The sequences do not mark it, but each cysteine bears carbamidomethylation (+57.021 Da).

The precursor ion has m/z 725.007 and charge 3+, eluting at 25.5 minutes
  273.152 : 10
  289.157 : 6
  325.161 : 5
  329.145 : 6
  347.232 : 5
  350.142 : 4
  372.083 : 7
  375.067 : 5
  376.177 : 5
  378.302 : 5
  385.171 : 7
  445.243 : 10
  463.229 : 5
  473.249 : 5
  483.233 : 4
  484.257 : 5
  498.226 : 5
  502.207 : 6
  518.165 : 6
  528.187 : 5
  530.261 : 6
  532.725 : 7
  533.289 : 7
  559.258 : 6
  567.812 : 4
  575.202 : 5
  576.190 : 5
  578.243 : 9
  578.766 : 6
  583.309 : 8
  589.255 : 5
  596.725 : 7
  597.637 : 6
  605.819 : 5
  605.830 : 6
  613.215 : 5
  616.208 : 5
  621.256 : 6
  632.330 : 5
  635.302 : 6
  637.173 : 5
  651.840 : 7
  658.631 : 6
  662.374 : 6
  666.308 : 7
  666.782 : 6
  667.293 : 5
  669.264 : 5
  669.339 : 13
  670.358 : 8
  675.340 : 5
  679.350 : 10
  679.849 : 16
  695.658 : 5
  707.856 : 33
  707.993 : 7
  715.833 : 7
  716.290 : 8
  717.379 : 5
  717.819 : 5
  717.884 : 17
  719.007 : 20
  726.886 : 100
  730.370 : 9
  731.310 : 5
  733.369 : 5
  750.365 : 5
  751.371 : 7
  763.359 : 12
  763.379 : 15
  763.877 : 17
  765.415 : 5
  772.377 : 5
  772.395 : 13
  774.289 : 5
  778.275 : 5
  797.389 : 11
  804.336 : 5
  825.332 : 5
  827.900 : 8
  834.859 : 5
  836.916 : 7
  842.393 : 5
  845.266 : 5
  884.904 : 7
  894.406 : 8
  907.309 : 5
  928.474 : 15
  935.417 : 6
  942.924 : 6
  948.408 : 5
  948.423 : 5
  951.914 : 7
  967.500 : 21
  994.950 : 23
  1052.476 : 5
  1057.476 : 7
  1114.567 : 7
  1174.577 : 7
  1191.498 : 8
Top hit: ALSDDEQGGSVFAVQSHGVNR
Certainty: very high, 99%
Modified residues: none | Chemical formula: C90H141N29O34 | Calculated mass: 2172.0196 Da | Explained intensity: 29% | Cleavages seen: 10 of 20 | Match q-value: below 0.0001 | Measured neutral mass: 2171.999 Da | Stretches of unproven order: A1-L2, S3-D5, E6-Q7, G9-V11, A13-V14, S16-H17, G18-V19, N20-R21
Peak labels:
- 289.16: y2+
- 445.24: y4+
- 484.26: y9++
- 502.21: b5+
- 669.34: y6+
- 670.36: y13-H2O++
- 679.35: y13++
- 679.85: y13++ M+1
- 707.86: y14++
- 719.01: p-H2O+++
- 763.38: y15-NH3++
- 763.88: y15-NH3++ M+1
- 797.39: y7+
- 827.90: y16-NH3++
- 884.90: b18-NH3++
- 942.92: b19++
- 967.50: y9+
- 994.95: y19++
- 1114.57: y10+

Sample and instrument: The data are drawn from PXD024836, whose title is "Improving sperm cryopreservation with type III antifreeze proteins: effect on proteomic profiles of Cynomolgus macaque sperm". Conditions of this sample: organism: Macaca fascicularis; material: sperm. Digestion enzyme: trypsin. Instrument = timsTOF Pro.